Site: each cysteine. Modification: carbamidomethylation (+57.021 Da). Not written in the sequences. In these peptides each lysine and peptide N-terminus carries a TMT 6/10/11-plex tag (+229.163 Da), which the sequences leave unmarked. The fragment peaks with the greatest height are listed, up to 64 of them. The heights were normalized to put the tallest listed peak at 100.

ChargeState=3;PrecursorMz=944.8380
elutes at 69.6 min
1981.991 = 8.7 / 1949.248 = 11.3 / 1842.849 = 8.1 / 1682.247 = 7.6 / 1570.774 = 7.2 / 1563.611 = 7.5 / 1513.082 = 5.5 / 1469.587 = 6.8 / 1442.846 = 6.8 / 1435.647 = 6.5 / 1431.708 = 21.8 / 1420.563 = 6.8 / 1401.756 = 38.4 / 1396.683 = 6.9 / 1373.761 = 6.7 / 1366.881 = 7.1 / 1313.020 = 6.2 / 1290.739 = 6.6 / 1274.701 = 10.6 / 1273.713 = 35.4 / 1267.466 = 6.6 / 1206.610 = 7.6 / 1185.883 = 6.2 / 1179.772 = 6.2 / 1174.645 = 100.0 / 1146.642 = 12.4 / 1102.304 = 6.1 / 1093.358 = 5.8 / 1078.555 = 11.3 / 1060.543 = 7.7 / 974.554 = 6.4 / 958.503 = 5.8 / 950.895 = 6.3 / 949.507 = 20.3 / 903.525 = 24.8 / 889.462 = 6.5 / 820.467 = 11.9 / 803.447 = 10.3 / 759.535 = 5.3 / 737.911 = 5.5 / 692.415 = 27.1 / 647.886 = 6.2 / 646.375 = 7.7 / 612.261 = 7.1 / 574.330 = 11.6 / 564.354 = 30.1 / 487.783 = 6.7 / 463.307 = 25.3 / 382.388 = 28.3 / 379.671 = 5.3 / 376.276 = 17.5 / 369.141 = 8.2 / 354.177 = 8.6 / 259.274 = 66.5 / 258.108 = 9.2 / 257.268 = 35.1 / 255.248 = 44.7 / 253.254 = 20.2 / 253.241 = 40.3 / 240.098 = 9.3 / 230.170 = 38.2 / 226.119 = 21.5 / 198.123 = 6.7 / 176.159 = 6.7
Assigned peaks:
y1	376.28
y2	463.31
y3	564.35
y4	692.42
y5	820.47
y6	949.51
y7	1078.56
y8	1206.61
y10	1431.71
b4	903.53
b5	974.55
b5++	487.78
b7	1174.65
b8	1273.71
b9	1401.76
y5-NH3	803.45
y7-H2O	1060.54
a7	1146.64
internal-QP-CO	198.12
internal-QP	226.12
internal-QE-H2O	240.10
internal-QE	258.11
internal-QPQ	354.18
internal-PQQEE	612.26
cleaved tag	230.17
Peptide: SNKDAAEVQPQQEEQQTSK (0.99)
Formula: C110[13C]12H201N30[15N]3O43
Calculated monoisotopic mass: 2831.4870 Da
Mass error: +1.8 ppm
Cleavages seen: 13 of 18
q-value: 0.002
Species: Mytilus galloprovincialis
Measured neutral mass: 2831.492 Da
Stretches of unproven order: S1-D4, A6-E7, P10-Q11

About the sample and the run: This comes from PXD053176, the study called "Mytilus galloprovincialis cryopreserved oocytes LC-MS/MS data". Organism(s): Mytilus galloprovincialis. Conditions of this sample: material: oocytes; multiplexed conditions: seawater control, DMSO 1.5 M, ethylene glycol 1.5 M, each cryoprotectant with flash freezing or monitored slow freezing; fraction: 2. The digestion used trypsin. What were the spectra measured on? LTQ Orbitrap Elite.